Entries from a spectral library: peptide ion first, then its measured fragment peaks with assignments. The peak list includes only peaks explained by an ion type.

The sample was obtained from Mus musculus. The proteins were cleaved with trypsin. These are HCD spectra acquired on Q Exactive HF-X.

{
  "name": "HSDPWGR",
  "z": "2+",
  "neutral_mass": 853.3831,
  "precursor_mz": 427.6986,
  "peak_mz": [110.072,175.119,515.273,70.066,225.098,418.693,717.331,340.126,630.299],
  "intensity": [1.00,0.59,0.51,0.43,0.14,0.13,0.09,0.09,0.05],
  "ion": ["imm H","y1","y4","imm P","b2","parent-H2O++","y6","b3","y5"]
}
Match confidence: very strong, 98%